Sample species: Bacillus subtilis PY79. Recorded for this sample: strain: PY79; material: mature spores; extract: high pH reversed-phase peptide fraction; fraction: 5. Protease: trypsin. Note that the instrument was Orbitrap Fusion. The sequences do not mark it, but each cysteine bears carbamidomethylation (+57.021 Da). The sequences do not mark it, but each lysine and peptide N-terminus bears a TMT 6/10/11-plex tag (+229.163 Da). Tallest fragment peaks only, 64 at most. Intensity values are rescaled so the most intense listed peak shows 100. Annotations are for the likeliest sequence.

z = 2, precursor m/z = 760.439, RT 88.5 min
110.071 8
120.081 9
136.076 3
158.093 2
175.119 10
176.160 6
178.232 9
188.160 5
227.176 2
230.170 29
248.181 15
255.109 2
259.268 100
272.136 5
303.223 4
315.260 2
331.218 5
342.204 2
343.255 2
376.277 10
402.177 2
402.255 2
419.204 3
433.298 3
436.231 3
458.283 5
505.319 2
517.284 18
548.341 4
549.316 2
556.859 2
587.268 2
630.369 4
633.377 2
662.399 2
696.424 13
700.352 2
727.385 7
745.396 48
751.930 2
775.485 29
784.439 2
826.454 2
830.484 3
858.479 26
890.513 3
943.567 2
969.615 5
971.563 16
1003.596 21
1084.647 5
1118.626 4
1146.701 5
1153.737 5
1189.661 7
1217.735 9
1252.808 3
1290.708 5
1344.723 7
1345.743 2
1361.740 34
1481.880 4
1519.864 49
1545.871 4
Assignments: {"F immonium": 120.081, "y1-NH3": 158.093, "y1": 175.119, "whole tag": 230.170, "y2-NH3": 272.136, "a1": 303.223, "b1": 331.218, "internal LDI": 342.204, "b2": 402.255, "y3-NH3": 419.204, "y3": 436.231, "b3": 517.284, "y4": 549.316, "b4": 630.369, "y5": 662.399, "b5-H2O": 727.385, "b5": 745.396, "parent-NH3^2": 751.930, "y6": 775.485, "a6": 830.484, "b6": 858.479, "y7": 890.513, "a7": 943.567, "b7": 971.563, "y8": 1003.596, "b8": 1084.647, "y9": 1118.626, "y10": 1189.661, "parent": 1519.864}
Plausible peptides:
  TADLDILLFNR: 0.99
Modified residues: only the fixed ones; Elemental formula: C66[13C]4H115N16[15N]O20; Calculated mass: 1518.8609 Da; Matched intensity: 53%; Bonds covered: 9 of 10; Protein match: 2-amino-4-hydroxy-6-hydroxymethyldihydropteridine pyrophosphokinase (folK, P29252); Residues: 94-104; Species: Bacillus subtilis; Order not fixed by the main ion series: F9-N10